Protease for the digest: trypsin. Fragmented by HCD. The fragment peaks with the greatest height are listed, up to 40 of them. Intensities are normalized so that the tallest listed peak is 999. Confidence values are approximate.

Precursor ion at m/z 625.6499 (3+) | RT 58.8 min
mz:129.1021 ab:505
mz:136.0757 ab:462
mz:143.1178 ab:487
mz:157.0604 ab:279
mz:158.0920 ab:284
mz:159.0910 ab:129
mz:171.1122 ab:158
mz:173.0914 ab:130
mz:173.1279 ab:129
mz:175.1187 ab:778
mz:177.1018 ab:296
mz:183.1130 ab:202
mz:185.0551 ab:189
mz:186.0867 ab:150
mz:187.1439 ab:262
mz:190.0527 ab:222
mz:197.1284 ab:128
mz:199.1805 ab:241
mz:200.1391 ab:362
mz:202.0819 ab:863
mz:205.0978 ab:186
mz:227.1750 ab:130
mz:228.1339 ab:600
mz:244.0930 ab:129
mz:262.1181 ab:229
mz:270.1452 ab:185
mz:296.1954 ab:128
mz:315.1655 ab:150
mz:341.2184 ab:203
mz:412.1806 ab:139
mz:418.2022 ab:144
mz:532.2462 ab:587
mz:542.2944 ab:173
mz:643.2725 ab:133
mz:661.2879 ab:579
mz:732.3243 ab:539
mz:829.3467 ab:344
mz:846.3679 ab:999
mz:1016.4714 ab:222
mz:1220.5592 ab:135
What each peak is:
175.1187  y1 +R
418.2022  y3 +NE
532.2462  y4 +N
661.2879  y5 +E
732.3243  y6 +A
846.3679  y7 +N
1016.4714  y9 +GI
1220.5592  y11 +GF
202.0819  b2 +SN
315.1655  b3 +L
542.2944  b5 +NL
158.0920  y1-17
643.2725  y5-18
829.3467  y7-17
185.0551  b2-17
412.1806  b4-17
143.1178  int. LG-28
171.1122  int. LG
177.1018  int. GF-28
186.0867  int. NA
199.1805  int. LL-28
200.1391  int. NL-28
205.0978  int. GF
227.1750  int. LL
228.1339  int. NL
244.0930  int. EN
262.1181  int. GFG
341.2184  int. LNL
Ranked matches:
#1 SNLNLLGFGINAENNER (confidence 99%)
Mods: none
Molecular formula: C79H127N25O28
Monoisotopic mass: 1873.9282 Da
Mass error: -0.2 ppm
Share of listed intensity explained: 77%
Cleavages seen: 11 of 16
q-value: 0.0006
Observed mass: 1873.928 Da
Order not shown by the fragments: S1-N2, N4-L5, G7-F8, G9-I10, N15-E16